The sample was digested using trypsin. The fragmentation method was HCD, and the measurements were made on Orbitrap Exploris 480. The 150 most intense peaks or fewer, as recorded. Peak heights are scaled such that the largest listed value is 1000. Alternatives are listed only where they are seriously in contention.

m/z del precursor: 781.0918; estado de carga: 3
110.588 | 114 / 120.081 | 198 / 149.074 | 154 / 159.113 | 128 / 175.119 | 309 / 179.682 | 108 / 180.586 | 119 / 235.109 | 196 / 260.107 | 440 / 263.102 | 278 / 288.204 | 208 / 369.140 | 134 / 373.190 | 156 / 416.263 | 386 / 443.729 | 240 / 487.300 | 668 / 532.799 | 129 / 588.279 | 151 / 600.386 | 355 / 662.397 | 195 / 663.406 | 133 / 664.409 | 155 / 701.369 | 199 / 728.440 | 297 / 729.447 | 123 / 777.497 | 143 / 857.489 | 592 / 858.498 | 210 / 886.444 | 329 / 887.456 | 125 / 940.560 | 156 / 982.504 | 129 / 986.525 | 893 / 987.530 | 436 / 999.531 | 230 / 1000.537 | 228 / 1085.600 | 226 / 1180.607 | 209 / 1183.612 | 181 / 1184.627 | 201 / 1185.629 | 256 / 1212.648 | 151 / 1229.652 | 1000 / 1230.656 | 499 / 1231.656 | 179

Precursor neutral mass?
The calculation (m/z − 1.00728) × 3 returns 2340.254 Da.

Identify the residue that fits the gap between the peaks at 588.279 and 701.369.
The observed gap, 113.090, agrees with the residue mass of leucine or isoleucine (L/I), 113.084.

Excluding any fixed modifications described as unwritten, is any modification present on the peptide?
Negative.

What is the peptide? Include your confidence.
1) MQLSQIQGLIGSVEEQLAQLR | 99%

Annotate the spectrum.
175.119: y1
288.204: y2
416.263: y3
487.300: y4
600.386: y5
728.440: y6
857.489: y7
986.525: y8
1085.600: y9
1229.652: y11
260.107: b2
373.190: b3
588.279: b5
701.369: b6
886.444: b8
999.531: b9
982.504: b9-NH3
729.447: y6 isotope
858.498: y7 isotope
987.530: y8 isotope
1000.537: b9 isotope
1230.656: y11 isotope
1231.656: y11 2nd isotope

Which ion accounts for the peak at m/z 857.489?
The peak at m/z 857.489 is the ion y7, which here means the last 7 residues (EQLAQLR), charge 1+.

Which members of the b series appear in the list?
b2, b3, b5, b6, b8 and b9.

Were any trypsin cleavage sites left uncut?
The peptide contains none.